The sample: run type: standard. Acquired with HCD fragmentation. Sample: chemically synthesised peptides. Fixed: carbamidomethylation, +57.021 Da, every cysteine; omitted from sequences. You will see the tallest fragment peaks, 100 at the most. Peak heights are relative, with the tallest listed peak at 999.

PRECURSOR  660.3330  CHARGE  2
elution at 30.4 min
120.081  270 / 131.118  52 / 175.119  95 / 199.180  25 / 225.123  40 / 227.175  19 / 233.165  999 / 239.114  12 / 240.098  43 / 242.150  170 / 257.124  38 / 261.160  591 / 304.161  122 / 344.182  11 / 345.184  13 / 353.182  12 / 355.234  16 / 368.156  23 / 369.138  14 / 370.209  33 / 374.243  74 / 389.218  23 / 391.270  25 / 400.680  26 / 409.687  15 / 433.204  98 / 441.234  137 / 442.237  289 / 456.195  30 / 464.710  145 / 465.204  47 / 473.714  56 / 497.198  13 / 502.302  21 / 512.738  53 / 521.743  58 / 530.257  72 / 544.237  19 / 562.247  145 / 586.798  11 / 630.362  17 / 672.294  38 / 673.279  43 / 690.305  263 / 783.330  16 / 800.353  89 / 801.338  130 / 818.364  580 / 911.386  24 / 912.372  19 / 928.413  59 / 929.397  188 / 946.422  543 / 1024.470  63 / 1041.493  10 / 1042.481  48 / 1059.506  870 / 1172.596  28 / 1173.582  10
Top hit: FILQQQEEER
Chance of being right: 0.99
Formula: C57H90N16O20; Share of listed intensity explained: 87%; Bonds covered: 9 of 9; Order not fixed by the main ion series: none
Interpreted peaks:
120.08 → immonium F
175.12 → y1
199.18 → internal IL-CO
227.18 → internal IL
233.17 → a2
242.15 → internal LQ
257.12 → internal QQ
261.16 → b2
304.16 → y2
355.23 → internal ILQ
370.21 → internal LQQ
374.24 → b3
400.68 → y6-H2O²⁺
409.69 → y6²⁺
433.20 → y3
464.71 → y7-H2O²⁺
465.20 → y7-NH3²⁺
473.71 → y7²⁺
502.30 → b4
521.74 → y8-NH3²⁺
530.26 → y8²⁺
544.24 → y4-H2O
562.25 → y4
586.80 → y9²⁺
630.36 → b5
672.29 → y5-H2O
673.28 → y5-NH3
690.31 → y5
800.35 → y6-H2O
801.34 → y6-NH3
818.36 → y6
928.41 → y7-H2O
929.40 → y7-NH3
946.42 → y7
1041.49 → y8-H2O
1042.48 → y8-NH3
1059.51 → y8
1172.60 → y9